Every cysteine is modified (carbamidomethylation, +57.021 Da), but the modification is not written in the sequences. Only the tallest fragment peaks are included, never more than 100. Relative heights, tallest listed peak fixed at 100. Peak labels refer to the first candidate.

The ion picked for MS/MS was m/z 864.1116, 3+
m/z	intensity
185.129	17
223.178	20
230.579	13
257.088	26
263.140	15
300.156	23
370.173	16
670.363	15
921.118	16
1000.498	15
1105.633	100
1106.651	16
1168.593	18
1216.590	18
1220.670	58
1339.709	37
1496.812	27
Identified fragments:
* 1105.63 = y(10)
* 1220.67 = y(11)
* 1496.81 = y(13)
* 185.13 = b(2)
* 300.16 = b(3)
* 263.14 = VY internal
Sequences that fit: {"LADAGFGFESVYIDPSYSAAILRK": 0.60}
Neutral mass: 2589.313 Da

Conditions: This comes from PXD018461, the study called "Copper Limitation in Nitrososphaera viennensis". Sample organism: Nitrososphaera viennensis EN76. Sample details: strain: EN76; material: cells; treatment: copper limitation (TETA chelator); time: 13 days; extract: TRIzol protein extract. Digest: trypsin. Acquisition instrument: Q Exactive Plus. Fragment m/z values are singly charged equivalents where a charge could be assigned, and as recorded otherwise.